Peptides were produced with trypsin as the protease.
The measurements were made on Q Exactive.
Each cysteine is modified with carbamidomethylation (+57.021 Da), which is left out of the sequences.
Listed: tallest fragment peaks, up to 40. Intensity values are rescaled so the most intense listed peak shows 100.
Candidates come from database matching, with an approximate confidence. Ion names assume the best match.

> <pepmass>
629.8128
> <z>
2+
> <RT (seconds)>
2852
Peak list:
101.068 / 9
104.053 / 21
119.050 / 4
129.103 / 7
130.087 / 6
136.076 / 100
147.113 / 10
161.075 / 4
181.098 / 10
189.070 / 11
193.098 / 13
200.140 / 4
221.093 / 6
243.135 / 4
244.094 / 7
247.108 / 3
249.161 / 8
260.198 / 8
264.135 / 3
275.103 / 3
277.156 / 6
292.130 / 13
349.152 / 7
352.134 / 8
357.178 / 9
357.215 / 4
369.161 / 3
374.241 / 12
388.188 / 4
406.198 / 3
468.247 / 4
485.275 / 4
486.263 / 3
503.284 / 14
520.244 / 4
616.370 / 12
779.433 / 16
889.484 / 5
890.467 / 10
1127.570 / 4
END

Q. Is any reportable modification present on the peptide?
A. No, nothing to report.

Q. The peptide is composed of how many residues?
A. It has 10 residues.

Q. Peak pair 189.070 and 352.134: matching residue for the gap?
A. Spacing 163.064 -> tyrosine (Y), residue mass 163.063.

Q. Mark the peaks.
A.
136.08,immonium Y
104.05,immonium M
779.43,y6
503.28,y4
193.10,internal GY-CO
292.13,internal YQ
374.24,y3
616.37,y5
189.07,b2
890.47,y7-NH3
147.11,y1
357.18,internal IEN
260.20,y2
352.13,b3
249.16,internal YI-CO
244.09,internal EN
129.10,y1-H2O
349.15,internal GYQ
277.16,internal YI
221.09,internal GY
130.09,y1-NH3
889.48,y7-H2O
485.28,y4-H2O
243.14,internal IE
520.24,internal YIEN
357.22,y3-NH3
388.19,internal YIE-H2O
161.08,a2
1127.57,y9
264.14,internal YQ-CO
406.20,internal YIE
486.26,y4-NH3

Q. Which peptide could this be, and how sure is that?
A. MGYQYIENLK - confident, 99%

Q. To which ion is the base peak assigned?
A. m/z 136.076 is identified as immonium Y, representing the immonium ion of tyrosine.